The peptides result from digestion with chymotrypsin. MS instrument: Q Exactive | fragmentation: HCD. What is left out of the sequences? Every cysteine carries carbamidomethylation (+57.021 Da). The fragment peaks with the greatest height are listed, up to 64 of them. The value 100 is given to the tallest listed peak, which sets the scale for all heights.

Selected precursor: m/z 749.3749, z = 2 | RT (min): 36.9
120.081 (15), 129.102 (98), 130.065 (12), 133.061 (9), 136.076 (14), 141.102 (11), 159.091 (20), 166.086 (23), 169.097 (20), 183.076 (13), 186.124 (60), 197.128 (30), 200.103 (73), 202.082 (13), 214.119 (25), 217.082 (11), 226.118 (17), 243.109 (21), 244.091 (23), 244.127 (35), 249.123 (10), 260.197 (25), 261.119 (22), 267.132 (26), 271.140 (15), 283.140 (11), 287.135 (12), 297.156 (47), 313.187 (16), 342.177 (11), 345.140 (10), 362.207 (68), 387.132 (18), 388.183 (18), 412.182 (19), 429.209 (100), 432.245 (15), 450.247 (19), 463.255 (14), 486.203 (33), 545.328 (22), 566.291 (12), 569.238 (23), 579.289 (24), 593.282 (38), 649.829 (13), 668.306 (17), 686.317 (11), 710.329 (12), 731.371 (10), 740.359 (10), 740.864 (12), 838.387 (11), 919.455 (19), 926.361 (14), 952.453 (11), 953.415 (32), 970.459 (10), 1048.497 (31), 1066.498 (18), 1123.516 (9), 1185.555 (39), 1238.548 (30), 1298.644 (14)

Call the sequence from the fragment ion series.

The precursor sits at m/z 749.3749 with charge 2+, so the neutral mass is 1496.735 Da.

y fragments, read from the C-terminus, starting with one water and one proton (19.018):
y2 260.197: +241.179 = perhaps K + L/I (order unknown)
y4 432.245: +172.048 = perhaps D + G (order unknown)
y5 545.328: +113.083 = L/I
y? 919.455: +374.127 = an unresolved gap
y? 1048.497: +129.042 = E
y? 1185.555: +137.058 = H
y? 1298.644: +113.089 = L/I
Subtracting the last y ion from MH+: 199.10 = perhaps A + Q (order unknown)

Starting from a proton (1.007), the b series reads from the N-terminus:
b2 200.103: +199.096 = perhaps A + Q (order unknown)
b3 313.187: +113.084 = L/I
b4 450.247: +137.060 = H
b5 579.289: +129.042 = E
b6 710.329: +131.040 = M
b7 838.387: +128.058 = Q
b8 953.415: +115.028 = D
b9 1066.498: +113.083 = L/I
b10 1123.516: +57.018 = G
b11 1238.548: +115.032 = D
Interval from the last b ion to the full peptide (MH+ less H2O): 241.18 = perhaps K + L/I (order unknown)

Partial sequence: {199.096}LHEMQDLGD{241.179}. Any L could be I.

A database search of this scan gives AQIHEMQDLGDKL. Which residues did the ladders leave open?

AQ weighs 199.096, for the gap of 199.096.
KL weighs 241.179, for the gap of 241.179.
Total: 1496.729 Da calculated, 1496.735 Da from the precursor.

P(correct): 0.99
Peak labels: b2-NH3 = 183.076; b2 = 200.103; y2 = 260.197; b3 = 313.187; y4 = 432.245; b4 = 450.247; y5 = 545.328; b5 = 579.289; y10++ = 593.282; y11++ = 649.829; b6 = 710.329; precursor-NH3++ = 740.864; b7 = 838.387; y8 = 919.455; b8 = 953.415; y9 = 1048.497; b9 = 1066.498; b10 = 1123.516; y10 = 1185.555; b11 = 1238.548; y11 = 1298.644